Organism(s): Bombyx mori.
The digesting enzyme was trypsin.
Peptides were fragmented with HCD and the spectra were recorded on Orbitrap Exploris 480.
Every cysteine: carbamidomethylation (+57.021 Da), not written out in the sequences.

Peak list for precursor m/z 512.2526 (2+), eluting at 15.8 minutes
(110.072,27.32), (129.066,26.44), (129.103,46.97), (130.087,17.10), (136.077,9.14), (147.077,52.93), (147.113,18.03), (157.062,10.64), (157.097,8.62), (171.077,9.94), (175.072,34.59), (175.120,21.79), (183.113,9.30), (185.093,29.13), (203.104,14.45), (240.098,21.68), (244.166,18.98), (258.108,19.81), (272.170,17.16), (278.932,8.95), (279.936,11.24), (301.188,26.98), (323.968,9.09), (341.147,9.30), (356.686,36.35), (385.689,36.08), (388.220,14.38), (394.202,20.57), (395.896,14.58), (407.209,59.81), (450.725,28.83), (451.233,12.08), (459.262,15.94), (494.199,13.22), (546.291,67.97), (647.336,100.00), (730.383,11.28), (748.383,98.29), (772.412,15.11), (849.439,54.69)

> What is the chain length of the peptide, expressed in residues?
11 amino acid residues.

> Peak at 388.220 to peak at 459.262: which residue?
Gap: 71.042 | Match: alanine (A) | Residue mass: 71.037

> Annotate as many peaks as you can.
* 147.113 = y1 +K
* 244.166 = y2 +P
* 301.188 = y3 +G
* 388.220 = y4 +S
* 459.262 = y5 +A
* 546.291 = y6 +S
* 647.336 = y7 +T
* 748.383 = y8 +T
* 849.439 = y9 +T
* 175.072 = b2 +SS
* 129.103 = y1-H2O
* 130.087 = y1-NH3
* 157.062 = b2-H2O
* 258.108 = b3-H2O
* 147.077 = a2
* 185.093 = int(TT-H2O)
* 203.104 = int(TT)

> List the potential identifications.
SSTTTSASGPK (prob. 0.99)

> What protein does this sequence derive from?
RCC1-like domain-containing protein (A0A8R2ARB8), residues 14 to 24; number of other genes with the same peptide: 1.

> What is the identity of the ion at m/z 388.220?
m/z 388.220 is identified as y4, representing the last 4 residues (SGPK), charge 1+.

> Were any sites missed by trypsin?
None present.

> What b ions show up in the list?
b2.